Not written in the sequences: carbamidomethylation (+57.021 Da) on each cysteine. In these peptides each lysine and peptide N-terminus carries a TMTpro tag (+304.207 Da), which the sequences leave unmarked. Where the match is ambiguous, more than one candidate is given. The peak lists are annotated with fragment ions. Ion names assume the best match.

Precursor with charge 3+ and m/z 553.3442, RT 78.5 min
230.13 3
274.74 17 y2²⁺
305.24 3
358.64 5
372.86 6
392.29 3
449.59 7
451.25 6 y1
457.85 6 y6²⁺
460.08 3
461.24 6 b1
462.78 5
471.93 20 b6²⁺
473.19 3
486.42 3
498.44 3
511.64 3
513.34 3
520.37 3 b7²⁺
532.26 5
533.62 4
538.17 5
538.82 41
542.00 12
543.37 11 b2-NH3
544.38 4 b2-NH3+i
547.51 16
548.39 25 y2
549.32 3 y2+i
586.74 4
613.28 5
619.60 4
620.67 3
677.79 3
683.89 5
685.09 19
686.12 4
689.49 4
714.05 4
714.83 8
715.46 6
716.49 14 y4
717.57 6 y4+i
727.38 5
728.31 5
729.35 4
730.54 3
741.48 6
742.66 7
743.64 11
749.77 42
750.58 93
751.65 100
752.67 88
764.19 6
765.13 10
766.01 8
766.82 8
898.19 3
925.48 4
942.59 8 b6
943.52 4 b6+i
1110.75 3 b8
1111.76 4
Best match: RVPSPTPAPK
ID confidence: very strong
Chemical formula: C63[13C]14H130N16[15N]4O19
Monoisotopic mass: 1657.0172 Da
Error: -3.9 ppm
Bonds covered: 6 of 9
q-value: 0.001
Source protein: Serine/arginine repetitive matrix protein 2 (SRRM2, Q9UQ35)
Protein positions: 2578-2587
Protein's organism: Homo sapiens
Precursor neutral mass: 1657.011 Da
Residues the ladder does not order: V2-S4, P5-T6

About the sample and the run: Species of origin: Homo sapiens. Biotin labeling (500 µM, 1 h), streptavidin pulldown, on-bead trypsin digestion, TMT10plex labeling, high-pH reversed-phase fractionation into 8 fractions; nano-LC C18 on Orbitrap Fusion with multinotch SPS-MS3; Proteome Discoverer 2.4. Digestion: trypsin. Mass spectrometer: Orbitrap Fusion. Fragmentation method: CID. Expect fragment mass errors of up to 0.5 m/z.